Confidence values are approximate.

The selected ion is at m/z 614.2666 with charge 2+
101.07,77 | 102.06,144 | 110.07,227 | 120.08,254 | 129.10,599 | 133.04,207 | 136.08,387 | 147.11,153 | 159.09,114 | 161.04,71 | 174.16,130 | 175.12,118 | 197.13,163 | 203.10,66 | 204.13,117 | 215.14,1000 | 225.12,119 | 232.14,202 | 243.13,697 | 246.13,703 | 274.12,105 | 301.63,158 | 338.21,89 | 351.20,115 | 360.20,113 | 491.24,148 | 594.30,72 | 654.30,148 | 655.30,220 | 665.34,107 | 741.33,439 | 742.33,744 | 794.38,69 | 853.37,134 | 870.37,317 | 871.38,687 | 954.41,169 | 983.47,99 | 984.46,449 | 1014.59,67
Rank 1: C[Carbamidomethyl]IC[Carbamidomethyl]EAGWFGK (confidence 99%)
Molecular formula: C54H78N14O15S2
Mass error: -2.1 ppm
What each peak is:
246.13  a2
129.10  y1-H2O
120.08  Imm-F
133.04  a1
954.41  y8
147.11  y1
102.06  Imm-E
204.13  y2
351.20  y3
159.09  Imm-W
665.34  y6
274.12  b2
594.30  y5
794.38  y7
Probable co-eluting peptide: ELLESYMQGR [z=2] - y1 175.12, y2 232.14, b2 243.13, y3 360.20, y4 491.24, y5 654.30, y6 741.33, y7 870.37

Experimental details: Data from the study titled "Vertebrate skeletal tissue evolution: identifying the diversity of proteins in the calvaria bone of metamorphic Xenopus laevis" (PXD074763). Sample source (organism): Xenopus laevis. Conditions of this sample: material: calvaria bone (frontoparietal); time: stage NF60 (metamorphic tadpole). Cleaved with trypsin. Fragmentation was carried out by HCD, with Q Exactive HF-X as the instrument.